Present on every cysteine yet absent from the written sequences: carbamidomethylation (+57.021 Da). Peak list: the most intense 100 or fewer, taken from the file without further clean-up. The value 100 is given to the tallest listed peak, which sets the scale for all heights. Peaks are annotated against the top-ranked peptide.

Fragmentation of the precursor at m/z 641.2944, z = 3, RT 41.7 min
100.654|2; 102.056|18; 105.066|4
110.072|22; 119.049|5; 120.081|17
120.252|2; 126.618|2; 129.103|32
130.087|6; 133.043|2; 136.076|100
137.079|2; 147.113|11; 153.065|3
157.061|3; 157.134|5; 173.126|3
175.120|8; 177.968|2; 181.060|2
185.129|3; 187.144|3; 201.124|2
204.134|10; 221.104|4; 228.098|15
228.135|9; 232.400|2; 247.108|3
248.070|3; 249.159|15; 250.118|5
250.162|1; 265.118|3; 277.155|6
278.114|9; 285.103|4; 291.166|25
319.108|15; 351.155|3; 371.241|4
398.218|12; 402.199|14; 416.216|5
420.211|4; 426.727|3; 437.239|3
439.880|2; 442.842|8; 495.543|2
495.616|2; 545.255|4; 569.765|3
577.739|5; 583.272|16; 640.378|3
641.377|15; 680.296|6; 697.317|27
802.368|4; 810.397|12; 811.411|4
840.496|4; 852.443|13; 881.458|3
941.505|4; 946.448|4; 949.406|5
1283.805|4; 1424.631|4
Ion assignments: 147.113 (y1) | 204.134 (y2) | 291.166 (y3) | 420.211 (y4) | 583.272 (y5) | 697.317 (y6) | 810.397 (y7) | 398.218 (b3) | 545.255 (b4) | 949.406 (b8) | 129.103 (y1-H2O) | 130.087 (y1-NH3) | 402.199 (y4-H2O) | 680.296 (y6-NH3) | 351.155 (b6-H2O(2+)) | 228.135 (int. LN) | 249.159 (int. YL-CO) | 250.118 (int. NY-CO) | 277.155 (int. YL) | 278.114 (int. NY) | 285.103 (int. HM[Oxidation]) | 102.056 (immonium E) | 110.072 (immonium H) | 120.081 (immonium F) | 136.076 (immonium Y) | 137.079 (immonium Y 13C) | 250.162 (int. YL-CO 13C)
Top hit: LFHM[Oxidation]SSTEYLNYESGK (99%)
Modifications: oxidation on M4
Formula: C85H124N20O29S
Monoisotopic mass: 1920.8564 Da
Bond coverage: 10 of 15
From protein: Methionine--tRNA ligase (metG, A0A0B7GWC0)
Location: 319-334
Observed mass: 1920.861 Da
Order taken from the database: L1-H3, S5-E8

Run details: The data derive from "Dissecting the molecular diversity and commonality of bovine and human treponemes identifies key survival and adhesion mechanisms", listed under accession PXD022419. Conditions of this sample: material: cell pellet. Proteolysis was carried out with trypsin. Acquisition instrument: Q Exactive.